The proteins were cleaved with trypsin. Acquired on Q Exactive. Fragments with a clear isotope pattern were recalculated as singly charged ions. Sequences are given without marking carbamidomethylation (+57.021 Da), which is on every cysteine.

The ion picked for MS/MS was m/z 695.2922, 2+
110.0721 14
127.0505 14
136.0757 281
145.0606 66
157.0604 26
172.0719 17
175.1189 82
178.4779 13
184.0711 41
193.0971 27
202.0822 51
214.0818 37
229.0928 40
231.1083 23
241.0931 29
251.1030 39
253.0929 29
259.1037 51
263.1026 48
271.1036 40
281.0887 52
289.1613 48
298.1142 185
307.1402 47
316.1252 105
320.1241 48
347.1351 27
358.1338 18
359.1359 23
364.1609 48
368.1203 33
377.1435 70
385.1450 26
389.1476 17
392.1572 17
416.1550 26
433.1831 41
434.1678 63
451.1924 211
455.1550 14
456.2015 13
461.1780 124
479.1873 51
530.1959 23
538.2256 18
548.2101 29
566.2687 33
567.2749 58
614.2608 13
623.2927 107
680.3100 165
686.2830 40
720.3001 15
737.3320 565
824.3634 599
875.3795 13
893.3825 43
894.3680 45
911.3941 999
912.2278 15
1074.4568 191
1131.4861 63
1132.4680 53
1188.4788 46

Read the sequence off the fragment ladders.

Precursor at m/z 695.2922 and 2+, hence neutral mass 1388.570 Da.

Start at 19.018 (water plus a proton) and follow the y series from the C-terminus:
y1 175.1189: +156.1011 = R
y2 289.1613: +114.0424 = N
y(n) 566.2687: +277.1074 = a mass that would fit N + Y
y(n) 623.2927: +57.0240 = G
y(n) 680.3100: +57.0173 = G
y(n) 737.3320: +57.0220 = G
y(n) 824.3634: +87.0314 = S
y(n) 911.3941: +87.0307 = S
y(n) 1074.4568: +163.0627 = Y
y(n) 1131.4861: +57.0293 = G
Step from the last y ion to MH+: 258.09 = a mass that would fit E + E

b ions read from the N-terminal end; the starting point is a proton (1.007):
b2 145.0606: +144.0533 = a mass that would fit G + S
b3 202.0822: +57.0216 = G
b4 259.1037: +57.0215 = G
b5 316.1252: +57.0215 = G
b6 479.1873: +163.0621 = Y

These singly charged ions give only part of the sequence: [144.0533]GGGYSSGGG[277.1074]NR.

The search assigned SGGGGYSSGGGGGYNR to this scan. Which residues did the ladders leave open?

144.0533 Da is SG, whose residues add up to 144.053.
277.1074 Da is GGY, whose residues add up to 277.106.
Calculated mass 1388.571 Da; observed 1388.570 Da.

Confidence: high, 99%
Explained peaks: b2-H2O (127.0505) | Imm-Y (136.0757) | b2 (145.0606) | internal-GGG (172.0719) | y1 (175.1189) | b3-H2O (184.0711) | b3 (202.0822) | internal-GGGG (229.0928) | a4 (231.1083) | b4-H2O (241.0931) | internal-YS (251.1030) | b4 (259.1037) | y2 (289.1613) | b5-H2O (298.1142) | b5 (316.1252) | internal-GGYN (392.1572) | a6 (451.1924) | y10++ (456.2015) | b6-H2O (461.1780) | b6 (479.1873) | b7-H2O (548.2101) | y5 (566.2687) | y14-H2O++ (614.2608) | y6 (623.2927) | y7 (680.3100) | p-H2O++ (686.2830) | y8-NH3 (720.3001) | y8 (737.3320) | y9 (824.3634) | y10-H2O (893.3825) | y10-NH3 (894.3680) | y10 (911.3941) | y11 (1074.4568) | y12 (1131.4861)